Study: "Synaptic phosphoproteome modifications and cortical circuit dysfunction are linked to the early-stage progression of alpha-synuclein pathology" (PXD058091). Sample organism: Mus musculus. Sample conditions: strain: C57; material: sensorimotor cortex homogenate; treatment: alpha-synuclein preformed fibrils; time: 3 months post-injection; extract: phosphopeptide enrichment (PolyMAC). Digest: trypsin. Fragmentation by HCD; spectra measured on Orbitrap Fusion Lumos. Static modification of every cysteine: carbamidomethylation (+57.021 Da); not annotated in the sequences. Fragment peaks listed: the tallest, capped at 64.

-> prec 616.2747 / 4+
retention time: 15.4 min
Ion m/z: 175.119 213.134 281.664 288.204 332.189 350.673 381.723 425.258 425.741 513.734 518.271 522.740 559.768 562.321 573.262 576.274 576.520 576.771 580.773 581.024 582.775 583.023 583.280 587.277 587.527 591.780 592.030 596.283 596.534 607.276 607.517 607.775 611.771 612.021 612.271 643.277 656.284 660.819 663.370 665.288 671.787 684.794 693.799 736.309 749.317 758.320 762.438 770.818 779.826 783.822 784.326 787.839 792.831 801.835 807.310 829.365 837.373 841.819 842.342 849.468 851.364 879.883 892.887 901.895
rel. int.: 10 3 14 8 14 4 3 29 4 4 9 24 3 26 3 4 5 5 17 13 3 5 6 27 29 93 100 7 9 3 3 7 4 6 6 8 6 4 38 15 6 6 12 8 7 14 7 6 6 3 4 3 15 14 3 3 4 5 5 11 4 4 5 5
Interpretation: ERREEQTDTS(ph)DGESVTHHIR (0.80); or ERREEQTDT(ph)SDGESVTHHIR (0.15)
Too few site-determining ions to place the modification firmly.
Protein's organism: Mus musculus
Fragment assignments for the leading candidate: y(1) (175.119), y(2) (288.204), y(3) (425.258), y(3)++ (213.134), y(4) (562.321), y(4)++ (281.664), y(5) (663.370), y(5)++ (332.189), y(6) (762.438), y(6)++ (381.723), y(7) (849.468), y(9)++ (518.271), b(5)++ (350.673), b(8)++ (522.740), b(9)++ (573.262), b(13)++ (807.310), y(12)-H3PO4++ (660.819), b(8)-H2O++ (513.734), b(10)-H3PO4++ (607.775), b(11)-H3PO4++ (665.288), b(12)-H3PO4++ (693.799), b(13)-H3PO4++ (758.320), b(14)-H3PO4++ (801.835), b(14)-H2O++ (841.819), b(15)-H3PO4++ (851.364), b(16)-H3PO4++ (901.895), prec-H3PO4++++ (591.780), prec-H2O++++ (611.771), prec-NH3++++ (612.021), prec-H3PO4++++ 13C (592.030), prec-NH3++++ 13C (612.271)